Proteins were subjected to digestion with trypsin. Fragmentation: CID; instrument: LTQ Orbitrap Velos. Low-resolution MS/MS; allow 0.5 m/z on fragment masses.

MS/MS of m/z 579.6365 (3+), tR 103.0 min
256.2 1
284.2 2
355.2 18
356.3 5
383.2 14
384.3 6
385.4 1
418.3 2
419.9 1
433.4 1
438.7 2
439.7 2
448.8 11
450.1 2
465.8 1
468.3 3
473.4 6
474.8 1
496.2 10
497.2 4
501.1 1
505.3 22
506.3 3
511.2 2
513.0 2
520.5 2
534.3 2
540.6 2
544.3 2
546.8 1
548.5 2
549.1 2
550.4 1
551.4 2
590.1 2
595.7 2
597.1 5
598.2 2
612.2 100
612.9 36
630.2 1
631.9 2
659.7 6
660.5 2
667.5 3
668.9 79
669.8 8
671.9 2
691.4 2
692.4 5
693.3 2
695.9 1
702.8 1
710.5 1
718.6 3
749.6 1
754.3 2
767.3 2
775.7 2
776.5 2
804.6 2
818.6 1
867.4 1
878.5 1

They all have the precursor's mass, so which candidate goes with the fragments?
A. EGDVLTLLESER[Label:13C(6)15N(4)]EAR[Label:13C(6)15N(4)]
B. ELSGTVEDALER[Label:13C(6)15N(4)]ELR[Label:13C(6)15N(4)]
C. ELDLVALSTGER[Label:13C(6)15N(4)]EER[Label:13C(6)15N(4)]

A, sequence EGDVLTLLESER[Label:13C(6)15N(4)]EAR[Label:13C(6)15N(4)]. Tally of matched b and y ions: 13 for A, 4 for B and 5 for C.

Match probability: 99%
Peak annotations: 383.2 -> b4-18 | 448.8 -> y7^2 | 496.2 -> b5-18 or y8-18^2 | 505.3 -> y8^2 | 551.4 -> y4 | 612.2 -> y10^2 | 668.9 -> y11^2 | 718.6 -> y12^2 | 767.3 -> y6